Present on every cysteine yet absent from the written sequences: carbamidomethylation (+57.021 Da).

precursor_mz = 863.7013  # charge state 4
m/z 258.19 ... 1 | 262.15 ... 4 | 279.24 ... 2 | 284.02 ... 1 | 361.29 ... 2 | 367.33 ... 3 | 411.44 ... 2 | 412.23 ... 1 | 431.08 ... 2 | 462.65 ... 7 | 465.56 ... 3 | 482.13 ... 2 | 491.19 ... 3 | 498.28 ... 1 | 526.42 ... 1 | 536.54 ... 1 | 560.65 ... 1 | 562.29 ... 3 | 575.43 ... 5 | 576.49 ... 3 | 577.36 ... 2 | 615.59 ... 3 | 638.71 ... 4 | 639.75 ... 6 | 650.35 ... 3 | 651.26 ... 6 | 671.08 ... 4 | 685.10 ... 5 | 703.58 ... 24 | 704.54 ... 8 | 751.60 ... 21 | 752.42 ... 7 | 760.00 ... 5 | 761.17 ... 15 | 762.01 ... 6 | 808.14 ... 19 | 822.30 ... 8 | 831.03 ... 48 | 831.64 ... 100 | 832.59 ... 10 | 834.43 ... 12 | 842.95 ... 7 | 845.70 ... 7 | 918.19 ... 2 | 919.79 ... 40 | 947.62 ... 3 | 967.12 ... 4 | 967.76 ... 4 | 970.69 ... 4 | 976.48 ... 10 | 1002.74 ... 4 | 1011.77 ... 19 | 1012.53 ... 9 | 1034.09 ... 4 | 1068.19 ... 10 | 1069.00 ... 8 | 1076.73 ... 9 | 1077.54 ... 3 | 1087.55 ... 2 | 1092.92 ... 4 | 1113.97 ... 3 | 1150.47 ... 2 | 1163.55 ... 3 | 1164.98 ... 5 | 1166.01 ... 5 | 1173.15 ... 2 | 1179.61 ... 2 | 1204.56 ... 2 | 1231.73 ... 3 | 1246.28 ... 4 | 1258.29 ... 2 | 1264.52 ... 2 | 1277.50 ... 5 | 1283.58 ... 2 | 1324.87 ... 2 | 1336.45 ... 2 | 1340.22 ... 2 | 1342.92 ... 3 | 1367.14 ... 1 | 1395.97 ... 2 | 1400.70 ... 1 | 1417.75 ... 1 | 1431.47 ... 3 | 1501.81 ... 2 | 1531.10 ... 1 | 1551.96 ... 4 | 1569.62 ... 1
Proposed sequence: ILQDYKSLQDIIAILGM(+15.99)DELSEEDKLTVSR
ID confidence: confident
Elemental formula: C150H251N37O53S; Error: -1.2 ppm; Bonds covered: 14 of 29; Protein match: ATP synthase F(1) complex subunit beta, mitochondrial (ATP5F1B, P06576); Residues: 427-456; Protein's organism: Homo sapiens
Assignments:
y2+	262.15
y3+	361.29
y5+	575.43
y6+	703.58
y6+ iso1	704.54
b13++	751.60
y13++	761.17
b14++	808.14
y22+++	831.03
y14++	834.43
y16++	919.79
y8+	947.62
y17++	976.48
y18++	1011.77
y19++	1068.19
y9+	1076.73
y9+ iso1	1077.54
y10+	1163.55
y22++	1246.28

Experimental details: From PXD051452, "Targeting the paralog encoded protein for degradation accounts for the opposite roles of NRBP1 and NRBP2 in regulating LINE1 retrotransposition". The sample material stems from Homo sapiens. The digesting enzyme was trypsin. The fragment scans are low resolution (about ±0.5 m/z).